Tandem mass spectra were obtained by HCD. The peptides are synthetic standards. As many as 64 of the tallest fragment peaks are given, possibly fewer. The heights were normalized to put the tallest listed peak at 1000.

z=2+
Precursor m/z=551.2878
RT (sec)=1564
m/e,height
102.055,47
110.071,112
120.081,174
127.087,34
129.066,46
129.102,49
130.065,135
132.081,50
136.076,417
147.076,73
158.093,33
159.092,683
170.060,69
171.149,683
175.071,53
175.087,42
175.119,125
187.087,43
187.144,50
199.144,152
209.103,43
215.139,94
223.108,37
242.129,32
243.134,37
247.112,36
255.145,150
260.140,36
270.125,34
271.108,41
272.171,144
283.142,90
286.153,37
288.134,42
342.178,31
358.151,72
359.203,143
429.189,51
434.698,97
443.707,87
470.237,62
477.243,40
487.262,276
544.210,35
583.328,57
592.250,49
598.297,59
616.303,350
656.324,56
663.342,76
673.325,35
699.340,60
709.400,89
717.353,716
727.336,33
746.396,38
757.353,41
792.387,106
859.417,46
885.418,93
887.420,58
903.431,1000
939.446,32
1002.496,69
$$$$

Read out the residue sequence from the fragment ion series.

The precursor m/z of 551.2878 at charge 2+ translates to a neutral mass of 1100.561 Da.

y series read C-terminus first; origin at water plus a proton (19.018):
y1 175.119: +156.101 = R
y2 272.171: +97.052 = P
y3 359.203: +87.032 = S
y4 487.262: +128.059 = Q
y5 616.303: +129.041 = E
y6 717.353: +101.050 = T
y7 903.431: +186.078 = W
y8 1002.496: +99.065 = V
Step from the final y ion to the whole peptide (MH+): 99.07 = V

The matching sequence is VVWTEQSPR, which has a calculated mass of 1100.561 Da.

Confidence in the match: near certain
Fragment annotation:
  102.055 imm(E)
  158.093 y1-NH3
  159.092 imm(W)
  171.149 a2
  175.119 y1
  199.144 b2
  255.145 y2-NH3
  260.140 internal WT-CO
  270.125 internal WT-H2O
  272.171 y2
  286.153 internal VW
  288.134 internal WT
  342.178 y3-NH3
  359.203 y3
  443.707 y7-NH3^2+
  470.237 y4-NH3
  487.262 y4
  598.297 y5-H2O
  616.303 y5
  699.340 y6-H2O
  717.353 y6
  885.418 y7-H2O
  903.431 y7
  1002.496 y8